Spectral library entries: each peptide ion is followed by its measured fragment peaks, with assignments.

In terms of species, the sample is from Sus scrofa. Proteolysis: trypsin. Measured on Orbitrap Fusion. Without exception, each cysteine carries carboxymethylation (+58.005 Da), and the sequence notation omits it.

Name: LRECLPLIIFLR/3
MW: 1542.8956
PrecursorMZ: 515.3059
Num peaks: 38
150.632 1
173.459 11
173.472 100
173.507 11
174.619 2
175.118 6 y1
183.149 3 int. LP-CO
199.180 4
211.144 4 int. LP
253.074 2
271.176 2 y2-NH3
288.201 3 y2
315.026 2
323.173 6
371.699 10
385.697 16 b6++
418.245 3 y3-NH3
435.272 26 y3
436.283 7
436.796 2
442.239 5 b7++
480.456 2
480.663 3
548.356 59 y4
560.250 11 b4
581.343 3
645.340 7 a5
657.312 2
661.440 44 y5
673.334 40 b5
736.730 2
774.525 11 y6
855.476 9 a7
871.578 8 y7
883.472 43 b7
968.561 4 a8
996.557 13 b8
1218.392 3
Match confidence: 0.99

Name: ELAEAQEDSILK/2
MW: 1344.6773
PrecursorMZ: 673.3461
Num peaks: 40
129.102 6 y1-H2O
130.086 5 y1-NH3
147.112 11 y1
155.081 3
173.092 9 int. AE-CO
173.493 30
183.076 4 int. AE-H2O
197.128 16
200.103 3 int. AQ
201.087 39 int. AE
215.139 70 a2
225.123 13 b2-H2O
243.134 26 b2
260.197 12 y2
268.166 13
272.124 12 int. AEA
296.161 17 b3-H2O
311.135 4
314.171 11 b3
373.281 3 y3
397.209 3
425.204 14 b4-H2O
443.215 7 b4
452.244 3 y8++
460.313 14 y4
496.241 6 b5-H2O
534.272 4
575.341 17 y5
644.279 3
686.364 4
704.382 40 y6
814.431 7 y7-H2O
815.417 18 y7-NH3
832.440 47 y7
868.433 4
886.444 5 y8-NH3
903.478 100 y8
1014.506 9 y9-H2O
1032.519 47 y9
1103.556 69 y10
Match confidence: 0.99

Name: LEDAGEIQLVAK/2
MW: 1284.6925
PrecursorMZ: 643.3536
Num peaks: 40
120.081 7
129.102 6 y1-H2O
130.086 4 y1-NH3
147.113 7 y1
173.493 45
187.071 5 int. DA
215.139 73 a2
218.150 18 y2
243.134 51 b2
300.180 5
317.219 10 y3
358.162 38 b3
373.137 4 int. EDAG
429.199 5 b4
430.303 11 y4
486.221 5 b5
558.362 15 y5
597.253 4 b6-H2O
599.352 12
615.265 5 b6
671.447 26 y6
711.402 6
727.365 8
753.406 4
753.911 6
779.317 16
781.919 17
782.421 25
790.395 6
800.489 13 y7
826.431 6
857.510 62 y8
895.384 5
912.880 6
916.490 5
928.546 31 y9
972.415 6
1043.574 100 y10
1154.602 5 y11-H2O
1172.617 13 y11
Match confidence: 0.99